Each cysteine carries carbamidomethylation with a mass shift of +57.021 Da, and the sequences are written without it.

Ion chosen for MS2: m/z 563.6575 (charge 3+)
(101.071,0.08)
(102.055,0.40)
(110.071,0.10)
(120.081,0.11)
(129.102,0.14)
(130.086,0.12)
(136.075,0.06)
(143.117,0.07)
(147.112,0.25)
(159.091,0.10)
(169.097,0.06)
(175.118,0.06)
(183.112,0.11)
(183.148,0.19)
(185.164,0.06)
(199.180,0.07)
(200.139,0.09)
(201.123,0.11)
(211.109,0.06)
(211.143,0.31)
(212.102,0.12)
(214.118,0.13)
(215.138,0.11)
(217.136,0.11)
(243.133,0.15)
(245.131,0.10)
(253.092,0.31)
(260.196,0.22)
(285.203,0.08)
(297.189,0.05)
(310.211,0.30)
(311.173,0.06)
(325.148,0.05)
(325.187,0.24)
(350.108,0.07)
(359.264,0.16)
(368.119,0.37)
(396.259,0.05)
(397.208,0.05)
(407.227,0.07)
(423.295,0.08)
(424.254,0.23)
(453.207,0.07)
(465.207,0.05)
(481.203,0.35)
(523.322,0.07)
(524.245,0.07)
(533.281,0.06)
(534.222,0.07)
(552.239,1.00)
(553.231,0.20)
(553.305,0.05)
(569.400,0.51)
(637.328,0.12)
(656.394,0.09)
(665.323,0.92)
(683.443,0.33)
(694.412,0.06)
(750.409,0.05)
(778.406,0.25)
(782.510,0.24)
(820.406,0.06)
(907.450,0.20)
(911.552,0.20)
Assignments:
* 147.112 = y1+
* 260.196 = y2+
* 359.264 = y3+
* 569.400 = y5+
* 285.203 = y5++
* 683.443 = y6+
* 782.510 = y7+
* 911.552 = y8+
* 253.092 = b2+
* 368.119 = b3+
* 481.203 = b4+
* 552.239 = b5+
* 665.323 = b6+
* 778.406 = b7+
* 907.450 = b8+
* 129.102 = y1-H2O+
* 130.086 = y1-NH3+
* 350.108 = b3-H2O+
* 453.207 = a4+
* 524.245 = a5+
* 637.328 = a6+
* 750.409 = a7+
* 183.148 = int. PL-CO
* 211.143 = int. PL
* 212.102 = int. NP
* 214.118 = int. VN
* 215.138 = int. LE-CO
* 243.133 = int. LE
* 310.211 = int. PLV
* 325.187 = int. NPL
* 423.295 = int. PLVI
* 424.254 = int. VNPL
* 102.055 = immonium E
* 110.071 = immonium H
Match: DHDLALLEVNPLVIK - confident
Chemical formula: C77H129N19O23 | Error: -0.1 ppm | Matched intensity: 79% | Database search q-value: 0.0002

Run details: The proteins underwent trypsin digestion. The instrument was Q Exactive HF, and the fragmentation method was HCD.